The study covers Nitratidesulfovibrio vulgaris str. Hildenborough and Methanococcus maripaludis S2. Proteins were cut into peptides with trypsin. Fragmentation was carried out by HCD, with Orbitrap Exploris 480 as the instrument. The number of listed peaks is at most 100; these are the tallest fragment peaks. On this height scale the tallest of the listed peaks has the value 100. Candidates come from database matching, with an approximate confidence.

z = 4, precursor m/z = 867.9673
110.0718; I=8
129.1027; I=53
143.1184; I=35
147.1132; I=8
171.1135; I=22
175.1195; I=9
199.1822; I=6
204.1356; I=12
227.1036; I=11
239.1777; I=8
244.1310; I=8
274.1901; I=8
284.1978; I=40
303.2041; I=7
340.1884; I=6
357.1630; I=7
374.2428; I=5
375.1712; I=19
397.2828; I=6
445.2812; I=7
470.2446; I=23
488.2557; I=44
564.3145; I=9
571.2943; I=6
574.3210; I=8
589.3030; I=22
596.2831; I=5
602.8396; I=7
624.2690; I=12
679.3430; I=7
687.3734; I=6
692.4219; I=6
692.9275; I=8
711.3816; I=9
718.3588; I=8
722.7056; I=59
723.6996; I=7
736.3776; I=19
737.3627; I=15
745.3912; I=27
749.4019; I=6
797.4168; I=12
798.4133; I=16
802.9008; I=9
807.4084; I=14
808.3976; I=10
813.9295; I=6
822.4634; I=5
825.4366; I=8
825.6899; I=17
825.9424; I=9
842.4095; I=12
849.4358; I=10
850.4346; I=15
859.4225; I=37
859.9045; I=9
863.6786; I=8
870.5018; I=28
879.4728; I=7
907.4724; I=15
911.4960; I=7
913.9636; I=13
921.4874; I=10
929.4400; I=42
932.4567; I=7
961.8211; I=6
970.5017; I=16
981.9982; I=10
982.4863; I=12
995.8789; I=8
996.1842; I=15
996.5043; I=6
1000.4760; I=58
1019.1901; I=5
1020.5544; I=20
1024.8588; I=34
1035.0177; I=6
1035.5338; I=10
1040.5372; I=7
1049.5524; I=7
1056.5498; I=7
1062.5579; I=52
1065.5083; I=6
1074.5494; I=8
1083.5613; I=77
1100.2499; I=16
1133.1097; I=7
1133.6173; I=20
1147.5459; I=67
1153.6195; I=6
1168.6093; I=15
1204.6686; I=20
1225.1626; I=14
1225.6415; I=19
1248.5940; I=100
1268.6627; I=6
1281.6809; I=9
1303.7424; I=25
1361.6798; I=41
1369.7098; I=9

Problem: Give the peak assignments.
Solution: 147.1132 is y1, 204.1356 is y2, 303.2041 is y3, 374.2428 is y4, 445.2812 is y5, 574.3210 is y6, 711.3816 is y7, 798.4133 is y8, 911.4960 is y9, 1040.5372 is y10, 1153.6195 is y11, 1268.6627 is y12, 1369.7098 is y13, 749.4019 is y14++, 813.9295 is y15++, 849.4358 is y16++, 913.9636 is y17++, 970.5017 is y18++, 1035.0177 is y19++, 1083.5613 is y20++, 722.7056 is y20+++, 1168.6093 is y22++, 1225.1626 is y23++, 1281.6809 is y24++, 1024.8588 is y29+++, 1062.5579 is y30+++, 1100.2499 is y31+++, 825.4366 is y31++++, 171.1135 is b2, 284.1978 is b3, 397.2828 is b4, 907.4724 is b9, 1020.5544 is b10, 1133.6173 is b11, 1204.6686 is b12, 602.8396 is b12++, 1303.7424 is b13, 129.1027 is y1-H2O, 1074.5494 is y20-H2O++, 143.1184 is a2, 879.4728 is a9, 340.1884 is internal-PEL, 110.0718 is Imm-H, 825.6899 is y31++++ iso1, 825.9424 is y31++++ iso2

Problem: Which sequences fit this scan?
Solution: GLILSNDGHILAVPELEAEKTDLELSHEAAVGK [near certain]
Further peaks fit a co-eluting peptide: MDKLTFASYDEFLR, 2+, precursor 868.42. Ions: 175.1195 is y1, 375.1712 is b3, 488.2557 is b4, 564.3145 is y4, 589.3030 is b5, 679.3430 is y5, 736.3776 is b6, 807.4084 is b7, 842.4095 is y6, 929.4400 is y7, 1000.4760 is y8, 1147.5459 is y9, 1248.5940 is y10, 1361.6798 is y11